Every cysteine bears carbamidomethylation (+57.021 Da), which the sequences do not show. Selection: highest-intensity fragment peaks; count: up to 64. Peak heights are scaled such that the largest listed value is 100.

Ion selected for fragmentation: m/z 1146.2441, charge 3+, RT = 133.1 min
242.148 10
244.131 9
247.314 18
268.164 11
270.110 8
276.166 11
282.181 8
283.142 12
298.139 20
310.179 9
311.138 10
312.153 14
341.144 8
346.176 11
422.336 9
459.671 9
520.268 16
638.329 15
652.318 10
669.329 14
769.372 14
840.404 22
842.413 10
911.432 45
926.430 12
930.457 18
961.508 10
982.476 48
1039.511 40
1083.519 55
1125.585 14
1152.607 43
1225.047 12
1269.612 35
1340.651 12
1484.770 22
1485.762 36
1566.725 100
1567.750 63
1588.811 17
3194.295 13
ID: IIPALSNWEQILYVTEPEAWTAAAMYQATR
Confidence in the match: highly likely
Modifications: none
Molecular formula: C158H238N38O46S
Calculated mass: 3435.7173 Da
Precursor mass error: -2.0 ppm
Cleavages seen: 11 of 29
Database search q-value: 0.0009
Taxon: Homo sapiens
Observed mass: 3435.710 Da
Residues the ladder does not order: I1-Q10, I11-E16, P17-E18, Y26-A28, T29-R30
Peaks accounted for: 276.166 -> y2; 638.329 -> y5; 769.372 -> y6; 840.404 -> y7; 911.432 -> y8; 982.476 -> y9; 1083.519 -> y10; 1269.612 -> y11; 1340.651 -> y12; 1566.725 -> y14; 1152.607 -> b10; 242.148 -> int QI; 244.131 -> int TAA; 282.181 -> int IPA; 298.139 -> int PEA

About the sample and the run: Sample organism: Homo sapiens. Recorded for this sample: strain: SW1710; material: cultured cells; genotype: HDAC5 overexpression (lentiviral); health: urothelial carcinoma; medium: DMEM GlutaMAX with 10% fetal calf serum. Digestion protease: trypsin. Instrument: Q Exactive, HCD.